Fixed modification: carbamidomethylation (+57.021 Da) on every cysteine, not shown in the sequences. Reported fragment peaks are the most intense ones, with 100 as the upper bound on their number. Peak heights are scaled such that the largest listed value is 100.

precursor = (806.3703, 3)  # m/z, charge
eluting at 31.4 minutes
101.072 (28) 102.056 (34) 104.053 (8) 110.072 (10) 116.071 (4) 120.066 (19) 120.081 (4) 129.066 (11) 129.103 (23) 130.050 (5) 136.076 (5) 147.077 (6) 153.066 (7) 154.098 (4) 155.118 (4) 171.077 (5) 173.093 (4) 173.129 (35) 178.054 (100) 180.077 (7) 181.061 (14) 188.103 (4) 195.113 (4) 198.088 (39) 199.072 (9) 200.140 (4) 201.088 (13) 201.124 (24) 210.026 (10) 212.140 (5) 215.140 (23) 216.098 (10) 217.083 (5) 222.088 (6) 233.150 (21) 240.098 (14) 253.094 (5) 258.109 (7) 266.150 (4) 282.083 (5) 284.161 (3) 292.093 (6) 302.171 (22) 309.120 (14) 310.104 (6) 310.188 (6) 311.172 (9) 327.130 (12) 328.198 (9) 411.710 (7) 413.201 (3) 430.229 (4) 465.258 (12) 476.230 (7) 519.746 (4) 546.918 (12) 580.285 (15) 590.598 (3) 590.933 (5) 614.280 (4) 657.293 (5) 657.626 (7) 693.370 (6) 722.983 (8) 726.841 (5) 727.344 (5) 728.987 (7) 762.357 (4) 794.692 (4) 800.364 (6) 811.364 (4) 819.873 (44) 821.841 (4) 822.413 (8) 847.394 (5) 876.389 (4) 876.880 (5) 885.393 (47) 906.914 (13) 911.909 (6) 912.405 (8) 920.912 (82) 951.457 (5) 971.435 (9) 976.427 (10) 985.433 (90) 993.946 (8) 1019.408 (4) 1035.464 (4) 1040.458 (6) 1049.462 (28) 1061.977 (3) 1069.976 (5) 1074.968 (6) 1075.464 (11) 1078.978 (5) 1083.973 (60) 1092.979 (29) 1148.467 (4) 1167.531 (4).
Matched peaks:
- 120.066: y1 +T
- 233.150: y2 +L
- 200.140: b2 +KA
- 328.198: b3 +Q
- 465.258: b4 +H
- 580.285: b5 +D
- 693.370: b6 +L
- 822.413: b7 +E
- 411.710: b7(2+)
- 951.457: b8 +E
- 476.230: b8(2+)
- 519.746: b9(2+) +S
- 1167.531: b10 +E
- 726.841: b12(2+) +ER
- 762.357: b13(2+) +A
- 819.873: b14(2+) +D
- 885.393: b15(2+) +M
- 920.912: b16(2+) +A
- 985.433: b17(2+) +E
- 1049.462: b18(2+) +Q
- 1092.979: b19(2+) +S
- 102.056: y1-18
- 215.140: y2-18
- 302.171: y3-18
- 430.229: y4-18
- 310.188: b3-18
- 311.172: b3-17
- 811.364: b14-17(2+)
- 876.880: b15-17(2+)
- 911.909: b16-18(2+)
- 912.405: b16-17(2+)
- 976.427: b17-18(2+)
- 1040.458: b18-18(2+)
- 1083.973: b19-18(2+)
- 800.364: parent-18(3+)
- 173.093: int AE-28
- 173.129: int SL-28
- 188.103: int QS-28
- 198.088: int QS-18
- 199.072: int ES-18
- 201.088: int AE
- 201.124: int SL
- 216.098: int QS
- 217.083: int ES
- 240.098: int EQ-18
- 253.094: int HD
- 258.109: int EQ
- 101.072: immonium Q
- 104.053: immonium M
- 110.072: immonium H
- 727.344: b12(2+) isotope
Proposed sequence: KAQHDLEESEERADMAEQSLT
P(correct): 99%
Monoisotopic mass: 2416.0812 Da
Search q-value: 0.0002
Neutral mass: 2416.089 Da
Order not shown by the fragments: K1-A2, E11-R12

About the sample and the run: Source organism: Macrostomum lignano. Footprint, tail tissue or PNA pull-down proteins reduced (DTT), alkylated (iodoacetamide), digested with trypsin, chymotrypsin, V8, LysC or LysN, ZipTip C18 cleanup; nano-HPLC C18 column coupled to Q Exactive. Recorded for this sample: strain: DV1; material: tail tissue; extract: deglycosylated. Proteins were subjected to digestion with Lys-N. The mass spectrometer used was Q Exactive, with HCD as the fragmentation method.